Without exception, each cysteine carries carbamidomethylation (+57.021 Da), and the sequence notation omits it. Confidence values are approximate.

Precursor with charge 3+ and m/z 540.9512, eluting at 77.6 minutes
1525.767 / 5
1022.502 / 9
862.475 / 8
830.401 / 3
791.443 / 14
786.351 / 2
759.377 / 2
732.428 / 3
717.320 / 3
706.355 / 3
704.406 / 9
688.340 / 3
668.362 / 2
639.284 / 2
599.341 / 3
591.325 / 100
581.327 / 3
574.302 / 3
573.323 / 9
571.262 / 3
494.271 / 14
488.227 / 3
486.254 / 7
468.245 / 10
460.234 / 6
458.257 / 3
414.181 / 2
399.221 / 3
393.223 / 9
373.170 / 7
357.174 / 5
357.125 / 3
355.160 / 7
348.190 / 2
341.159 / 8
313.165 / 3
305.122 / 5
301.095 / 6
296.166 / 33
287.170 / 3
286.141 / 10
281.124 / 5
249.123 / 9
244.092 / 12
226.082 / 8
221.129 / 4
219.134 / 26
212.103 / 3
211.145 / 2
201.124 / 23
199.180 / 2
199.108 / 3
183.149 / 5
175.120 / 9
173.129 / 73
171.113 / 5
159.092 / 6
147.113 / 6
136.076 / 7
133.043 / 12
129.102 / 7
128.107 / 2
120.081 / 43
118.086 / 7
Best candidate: SIGDILCASLPTFAR - confident, 99%
Molecular formula: C71H117N19O22S
Precursor mass error: -1.5 ppm
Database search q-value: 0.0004
Protein's organism: Psylliodes chrysocephalus
Order taken from the database: S1-I2, G3-D4, F13-A14
Peak identities: 591.325 = y5, 173.129 = a2, 120.081 = immonium F, 296.166 = y5++, 201.124 = b2, 494.271 = y4, 791.443 = y7, 133.043 = immonium C(cam), 286.141 = int(IGD), 468.245 = b5-H2O, 175.120 = y1, 573.323 = y5-H2O, 1022.502 = y9, 249.123 = int(TF), 393.223 = y3, 704.406 = y6, 862.475 = y8, 373.170 = b4, 355.160 = b4-H2O, 486.254 = b5, 171.113 = int(IG), 183.149 = int(LP-CO), 221.129 = int(TF-CO), 599.341 = b6, 399.221 = int(IGDI), 199.108 = int(PT), 581.327 = b6-H2O, 830.401 = b8, 458.257 = a5, 574.302 = y5-NH3, 759.377 = b7, 211.145 = int(LP)

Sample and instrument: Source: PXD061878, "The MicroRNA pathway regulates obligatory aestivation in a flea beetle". The sample was sourced from Psylliodes chrysocephalus. Protein cleavage by trypsin. Recorded with HCD fragmentation (instrument: Q Exactive).